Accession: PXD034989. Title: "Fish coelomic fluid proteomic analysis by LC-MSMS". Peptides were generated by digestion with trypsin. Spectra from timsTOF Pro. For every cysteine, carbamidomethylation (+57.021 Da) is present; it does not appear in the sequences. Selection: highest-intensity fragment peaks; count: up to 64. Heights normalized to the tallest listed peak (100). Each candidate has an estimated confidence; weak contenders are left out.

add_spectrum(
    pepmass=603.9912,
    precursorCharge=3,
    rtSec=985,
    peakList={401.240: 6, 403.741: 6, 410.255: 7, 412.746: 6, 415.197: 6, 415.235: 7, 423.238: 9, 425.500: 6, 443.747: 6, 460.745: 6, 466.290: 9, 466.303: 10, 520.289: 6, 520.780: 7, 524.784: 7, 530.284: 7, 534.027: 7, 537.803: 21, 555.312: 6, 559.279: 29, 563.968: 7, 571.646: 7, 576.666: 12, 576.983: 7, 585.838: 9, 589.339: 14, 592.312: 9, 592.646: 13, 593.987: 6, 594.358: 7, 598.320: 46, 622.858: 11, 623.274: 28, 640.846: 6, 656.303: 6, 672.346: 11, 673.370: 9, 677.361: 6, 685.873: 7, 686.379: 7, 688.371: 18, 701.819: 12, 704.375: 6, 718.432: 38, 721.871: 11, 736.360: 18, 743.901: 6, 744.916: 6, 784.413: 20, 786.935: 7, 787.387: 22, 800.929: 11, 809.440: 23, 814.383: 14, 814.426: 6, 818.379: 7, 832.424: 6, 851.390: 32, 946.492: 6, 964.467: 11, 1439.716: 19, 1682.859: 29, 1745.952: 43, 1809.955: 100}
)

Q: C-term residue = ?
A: Lysine, i.e. K.

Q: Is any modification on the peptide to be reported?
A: Yes. Reportable: oxidation on M15.

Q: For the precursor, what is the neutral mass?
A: Take the m/z, subtract 1.00728, multiply what remains by 3, and you get 1808.952 Da.

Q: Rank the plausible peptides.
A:
1. KNKPHIQLDIGSGQM[Oxidation]K (high, 99%)

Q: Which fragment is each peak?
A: b7-NH3++ 415.24, b9++ 537.80, y6-CH4SO 559.28, b10-NH3++ 585.84, int PHIQL 589.34, b10++ 594.36, prec-NH3+++ 598.32, b11++ 622.86, y6 623.27, b13-H2O++ 685.87, b13-NH3++ 686.38, b6 718.43, y7 736.36, y14++ 784.41, y8-CH4SO 787.39, b15++ 832.42, y8 851.39, y9 964.47, y13 1439.72, prec 1809.96